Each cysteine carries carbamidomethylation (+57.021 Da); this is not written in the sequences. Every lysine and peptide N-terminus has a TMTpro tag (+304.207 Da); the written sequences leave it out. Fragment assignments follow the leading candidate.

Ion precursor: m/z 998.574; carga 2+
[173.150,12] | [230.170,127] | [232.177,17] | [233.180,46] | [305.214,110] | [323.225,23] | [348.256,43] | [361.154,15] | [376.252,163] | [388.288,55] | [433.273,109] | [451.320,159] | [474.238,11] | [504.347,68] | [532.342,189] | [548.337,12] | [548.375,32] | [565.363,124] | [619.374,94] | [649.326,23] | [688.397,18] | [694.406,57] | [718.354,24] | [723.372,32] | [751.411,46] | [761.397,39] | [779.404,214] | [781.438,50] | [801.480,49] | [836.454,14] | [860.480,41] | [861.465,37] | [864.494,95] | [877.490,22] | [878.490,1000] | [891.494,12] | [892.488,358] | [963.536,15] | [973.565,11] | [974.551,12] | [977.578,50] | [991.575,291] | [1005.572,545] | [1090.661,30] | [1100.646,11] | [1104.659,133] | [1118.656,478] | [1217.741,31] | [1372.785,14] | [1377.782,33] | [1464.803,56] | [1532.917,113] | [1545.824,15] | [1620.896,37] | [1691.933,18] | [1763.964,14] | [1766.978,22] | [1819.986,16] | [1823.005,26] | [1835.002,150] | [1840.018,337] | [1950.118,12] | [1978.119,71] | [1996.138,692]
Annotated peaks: 451.320 (y1) | 565.363 (y2) | 694.406 (y3) | 781.438 (y4) | 878.490 (y5) | 991.575 (y6) | 1104.659 (y7) | 1217.741 (y8) | 1377.782 (y9) | 1464.803 (y10) | 1620.896 (y12) | 376.252 (b1) | 433.273 (b2) | 532.342 (b3) | 619.374 (b4) | 779.404 (b5) | 892.488 (b6) | 1005.572 (b7) | 1118.656 (b8) | 1545.824 (b12) | 548.337 (y2-NH3) | 860.480 (y5-H2O) | 861.465 (y5-NH3) | 973.565 (y6-H2O) | 974.551 (y6-NH3) | 761.397 (b5-H2O) | 1100.646 (b8-H2O) | 348.256 (a1) | 504.347 (a3) | 751.411 (a5) | 864.494 (a6) | 977.578 (a7) | 1090.661 (a8) | 1996.138 (prec) | 361.154 (internal SCI) | 474.238 (internal SCII) | 305.214 (tag ion)
Likeliest peptide: AGVSCIILPSENK (99%)
PTMs: only the fixed ones | Theoretical neutral mass: 1995.1320 Da | Intensity explained: 81% | Bond coverage: 12 of 12 | Taxon: Python bivittatus | Neutral mass: 1995.133 Da

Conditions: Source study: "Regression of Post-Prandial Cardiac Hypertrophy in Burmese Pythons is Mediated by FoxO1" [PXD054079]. The sample was taken from Python bivittatus. The study asks how post-prandial cardiac hypertrophy in Burmese pythons regresses during fasting after a meal. Python ventricular tissue from several feeding timepoints (2 pythons per timepoint, 2 preparations per ventricle) was profiled by TMT-based proteomics alongside transcriptomics, and FoxO1 function was tested in cultured cardiomyocytes treated with post-fed python plasma. Experimental condition: material: heart ventricle tissue; mixed: pooled feeding timepoints (TMT multiplex). Enzymatic digestion was performed using trypsin. Acquired on Q Exactive HF-X. The peak lists were processed by MaxQuant, which moves fragments of known charge to their 1+ m/z.